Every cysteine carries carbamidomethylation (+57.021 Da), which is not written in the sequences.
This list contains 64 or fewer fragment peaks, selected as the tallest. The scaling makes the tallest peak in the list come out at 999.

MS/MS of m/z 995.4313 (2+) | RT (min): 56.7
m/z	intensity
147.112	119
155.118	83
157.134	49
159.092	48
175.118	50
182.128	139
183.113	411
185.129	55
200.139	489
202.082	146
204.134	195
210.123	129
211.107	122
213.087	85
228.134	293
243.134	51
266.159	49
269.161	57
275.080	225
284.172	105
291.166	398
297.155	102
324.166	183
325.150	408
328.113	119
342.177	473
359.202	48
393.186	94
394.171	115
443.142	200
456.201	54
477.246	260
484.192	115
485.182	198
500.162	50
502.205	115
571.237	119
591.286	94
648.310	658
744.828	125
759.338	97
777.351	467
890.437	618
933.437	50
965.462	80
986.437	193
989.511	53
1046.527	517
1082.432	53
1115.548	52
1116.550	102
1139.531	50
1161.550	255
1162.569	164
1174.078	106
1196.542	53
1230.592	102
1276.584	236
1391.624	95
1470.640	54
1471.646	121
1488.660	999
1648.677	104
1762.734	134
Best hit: QVNCPDDDGVLEGNWSGK
Confidence in the match: 0.99
Alternatives: none in contention
Modified residues: only the fixed ones
Theoretical neutral mass: 1988.8534 Da
Share of listed intensity explained: 78%
Backbone bonds with an ion: 15 of 17
Neutral mass: 1988.848 Da
Stretches of unproven order: Q1-V2, P5-D6
Fragment assignments: {"y1": 147.112, "imm. W": 159.092, "a2": 200.139, "y2": 204.134, "b2-H2O": 210.123, "b2-NH3": 211.107, "internal PD": 213.087, "b2": 228.134, "internal LE": 243.134, "internal NC": 275.080, "y3": 291.166, "b3-H2O": 324.166, "b3-NH3": 325.150, "internal PDD": 328.113, "b3": 342.177, "internal PDDD": 443.142, "y4": 477.246, "b4-H2O": 484.192, "b4-NH3": 485.182, "internal PDDDG": 500.162, "b4": 502.205, "y5": 591.286, "y6": 648.310, "y14++": 744.828, "y7-H2O": 759.338, "y7": 777.351, "y8": 890.437, "prec-H2O++": 986.437, "y9": 989.511, "y10": 1046.527, "y11": 1161.550, "y12": 1276.584, "y14-H2O": 1470.640, "y14-NH3": 1471.646, "y14": 1488.660, "y15": 1648.677, "y16": 1762.734}

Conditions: The sample derives from Dreissena polymorpha. Protease for the digest: trypsin. Spectra from Q Exactive.